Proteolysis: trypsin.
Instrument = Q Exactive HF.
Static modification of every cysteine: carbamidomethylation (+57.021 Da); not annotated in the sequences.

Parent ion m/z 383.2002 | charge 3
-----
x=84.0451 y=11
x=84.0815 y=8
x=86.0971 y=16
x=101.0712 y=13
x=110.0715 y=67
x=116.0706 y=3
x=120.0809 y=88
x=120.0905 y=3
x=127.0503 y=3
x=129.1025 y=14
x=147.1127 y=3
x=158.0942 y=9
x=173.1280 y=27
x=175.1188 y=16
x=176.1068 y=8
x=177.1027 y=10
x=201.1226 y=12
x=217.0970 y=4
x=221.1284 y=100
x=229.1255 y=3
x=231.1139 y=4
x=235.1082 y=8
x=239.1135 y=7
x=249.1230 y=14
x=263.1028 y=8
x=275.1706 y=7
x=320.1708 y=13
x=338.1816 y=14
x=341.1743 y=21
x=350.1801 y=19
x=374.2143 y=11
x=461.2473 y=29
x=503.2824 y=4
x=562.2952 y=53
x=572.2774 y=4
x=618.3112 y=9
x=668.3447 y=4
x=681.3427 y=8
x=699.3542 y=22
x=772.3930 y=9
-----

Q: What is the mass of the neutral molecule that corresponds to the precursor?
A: Mass (neutral) 1146.579 Da, computed as (m/z − 1.00728) × 3.

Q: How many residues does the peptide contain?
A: It has 11 residues.

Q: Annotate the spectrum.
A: 175.1188 is y1; 374.2143 is y4; 461.2473 is y5; 562.2952 is y6; 699.3542 is y7; 350.1801 is y7++; 249.1230 is b2; 158.0942 is y1-NH3; 681.3427 is y7-H2O; 341.1743 is y7-H2O++; 231.1139 is b2-H2O; 221.1284 is a2; 173.1280 is int. SI-CO; 201.1226 is int. SI; 217.0970 is int. FS-H2O; 235.1082 is int. FS; 239.1135 is int. HT; 320.1708 is int. SIH-H2O; 338.1816 is int. SIH; 86.0971 is immonium L/I; 110.0715 is immonium H; 120.0809 is immonium F

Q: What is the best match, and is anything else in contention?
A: TFSIHTSGAAR
Estimated confidence: 99%

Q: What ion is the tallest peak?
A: Identity of m/z 221.1284: a2 - the first 2 residues (TF), charge 1+, minus CO.

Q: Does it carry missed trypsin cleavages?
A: No, none.